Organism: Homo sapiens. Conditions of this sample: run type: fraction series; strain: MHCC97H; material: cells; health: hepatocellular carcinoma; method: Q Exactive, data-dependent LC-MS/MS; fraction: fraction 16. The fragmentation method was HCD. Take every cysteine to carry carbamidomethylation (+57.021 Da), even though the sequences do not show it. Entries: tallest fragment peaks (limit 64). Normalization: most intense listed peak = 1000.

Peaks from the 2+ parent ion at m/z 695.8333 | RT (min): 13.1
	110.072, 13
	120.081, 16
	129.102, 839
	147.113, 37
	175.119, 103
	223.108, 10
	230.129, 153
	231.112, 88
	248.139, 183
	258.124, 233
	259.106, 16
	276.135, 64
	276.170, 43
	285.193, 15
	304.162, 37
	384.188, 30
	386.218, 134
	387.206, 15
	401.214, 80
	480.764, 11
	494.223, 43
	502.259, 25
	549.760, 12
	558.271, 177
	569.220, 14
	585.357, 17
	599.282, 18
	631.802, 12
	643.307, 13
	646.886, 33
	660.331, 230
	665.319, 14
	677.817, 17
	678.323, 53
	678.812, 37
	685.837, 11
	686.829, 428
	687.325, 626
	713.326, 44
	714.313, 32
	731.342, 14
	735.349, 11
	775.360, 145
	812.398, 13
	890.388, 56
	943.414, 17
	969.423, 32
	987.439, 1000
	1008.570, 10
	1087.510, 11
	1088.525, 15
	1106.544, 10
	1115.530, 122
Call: QFKPDDGTTPER
Certainty: 0.99
Modifications: none | Monoisotopic mass: 1389.6525 Da | Share of listed intensity explained: 74% | Bonds covered: 10 of 11 | Protein: Far upstream element-binding protein 1 (FUBP1, Q96AE4) | Residues: 310-321 | Taxon: Homo sapiens
Assigned peaks:
987.439 y9
687.325 parent-NH3(2+)
686.829 parent-H2O(2+)
258.124 b2-H2O
660.331 y6
248.139 a2
558.271 y10(2+)
775.360 y7
386.218 b3-H2O
1115.530 y10
175.119 y1
401.214 y3
276.135 b2
890.388 y8
713.326 b6-H2O
494.223 y9(2+)
276.170 int. FK
304.162 y2
969.423 y9-H2O
714.313 b6-NH3
384.188 y3-NH3
502.259 y4
599.282 b5-NH3
120.081 immonium F
259.106 b2-NH3
387.206 b3-NH3
731.342 b6
643.307 y6-NH3
631.802 y11(2+)
549.760 y10-NH3(2+)
1087.510 b10